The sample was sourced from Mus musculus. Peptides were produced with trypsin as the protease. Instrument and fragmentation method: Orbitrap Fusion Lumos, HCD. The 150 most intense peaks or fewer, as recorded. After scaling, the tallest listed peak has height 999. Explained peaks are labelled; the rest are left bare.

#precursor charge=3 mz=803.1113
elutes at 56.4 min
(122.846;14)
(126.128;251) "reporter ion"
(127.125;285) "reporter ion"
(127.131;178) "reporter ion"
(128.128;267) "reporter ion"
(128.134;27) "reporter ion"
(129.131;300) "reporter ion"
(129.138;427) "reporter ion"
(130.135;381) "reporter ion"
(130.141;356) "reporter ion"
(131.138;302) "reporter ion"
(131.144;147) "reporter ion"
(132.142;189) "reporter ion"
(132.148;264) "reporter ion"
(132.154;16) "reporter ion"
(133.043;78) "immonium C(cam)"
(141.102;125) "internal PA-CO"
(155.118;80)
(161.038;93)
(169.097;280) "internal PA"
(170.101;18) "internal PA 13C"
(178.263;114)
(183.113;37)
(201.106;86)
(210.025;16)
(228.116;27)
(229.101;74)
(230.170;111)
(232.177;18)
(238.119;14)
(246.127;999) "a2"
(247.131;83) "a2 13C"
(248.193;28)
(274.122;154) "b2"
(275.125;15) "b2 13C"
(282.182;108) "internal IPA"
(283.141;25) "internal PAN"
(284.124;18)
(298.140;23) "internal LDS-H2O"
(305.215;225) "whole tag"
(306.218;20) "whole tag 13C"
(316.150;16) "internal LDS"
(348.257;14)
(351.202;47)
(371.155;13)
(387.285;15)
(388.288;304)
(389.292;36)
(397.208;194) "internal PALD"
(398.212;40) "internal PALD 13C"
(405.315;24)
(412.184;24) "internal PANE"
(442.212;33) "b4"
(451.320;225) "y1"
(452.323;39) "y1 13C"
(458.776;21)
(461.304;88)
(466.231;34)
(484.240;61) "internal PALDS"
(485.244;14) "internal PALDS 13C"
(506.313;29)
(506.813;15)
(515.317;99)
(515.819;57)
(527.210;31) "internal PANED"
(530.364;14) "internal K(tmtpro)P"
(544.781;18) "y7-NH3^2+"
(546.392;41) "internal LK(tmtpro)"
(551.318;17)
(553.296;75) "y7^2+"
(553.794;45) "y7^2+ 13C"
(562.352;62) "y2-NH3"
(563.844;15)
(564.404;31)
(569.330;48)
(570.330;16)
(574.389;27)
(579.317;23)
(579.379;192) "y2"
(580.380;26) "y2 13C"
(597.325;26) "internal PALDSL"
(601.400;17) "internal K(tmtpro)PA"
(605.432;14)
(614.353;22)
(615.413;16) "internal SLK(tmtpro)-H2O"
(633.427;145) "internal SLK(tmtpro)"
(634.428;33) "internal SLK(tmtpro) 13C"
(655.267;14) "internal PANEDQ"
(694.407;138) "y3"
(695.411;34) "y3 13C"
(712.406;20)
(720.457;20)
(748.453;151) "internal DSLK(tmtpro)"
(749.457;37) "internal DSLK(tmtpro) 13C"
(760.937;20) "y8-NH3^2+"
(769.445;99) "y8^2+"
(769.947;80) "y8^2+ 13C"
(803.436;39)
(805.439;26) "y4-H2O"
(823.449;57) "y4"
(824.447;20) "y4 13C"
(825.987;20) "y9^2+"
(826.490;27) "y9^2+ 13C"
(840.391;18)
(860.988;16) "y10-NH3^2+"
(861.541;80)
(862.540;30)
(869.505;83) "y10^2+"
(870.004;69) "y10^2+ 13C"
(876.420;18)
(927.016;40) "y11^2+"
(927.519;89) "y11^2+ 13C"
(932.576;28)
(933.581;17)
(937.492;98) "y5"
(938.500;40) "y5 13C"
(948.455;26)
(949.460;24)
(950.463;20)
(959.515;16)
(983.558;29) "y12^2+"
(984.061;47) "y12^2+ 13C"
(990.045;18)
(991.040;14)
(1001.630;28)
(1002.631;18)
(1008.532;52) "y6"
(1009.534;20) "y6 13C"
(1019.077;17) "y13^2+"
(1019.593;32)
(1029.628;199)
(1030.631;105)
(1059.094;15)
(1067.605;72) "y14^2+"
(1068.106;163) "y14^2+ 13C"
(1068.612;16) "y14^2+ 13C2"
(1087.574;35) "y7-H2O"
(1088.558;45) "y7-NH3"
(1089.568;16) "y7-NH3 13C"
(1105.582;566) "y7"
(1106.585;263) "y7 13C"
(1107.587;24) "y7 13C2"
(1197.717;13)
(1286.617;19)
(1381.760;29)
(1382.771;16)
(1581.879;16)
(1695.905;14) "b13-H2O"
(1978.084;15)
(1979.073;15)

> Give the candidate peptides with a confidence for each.
C(cam)IPALDSLK(tmtpro)PANEDQK(tmtpro) (secure)

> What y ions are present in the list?
y1, y2, y3, y4, y5, y6, y7, y8, y9, y10, y11, y12, y13 and y14.

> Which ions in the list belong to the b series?
b2 and b4.

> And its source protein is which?
60 kDa heat shock protein, mitochondrial (Hspd1, P63038), residues 447 to 462.

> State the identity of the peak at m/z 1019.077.
m/z 1019.077 corresponds to y13^2+, i.e. the last 13 residues (ALDSLKPANEDQK), charge 2+.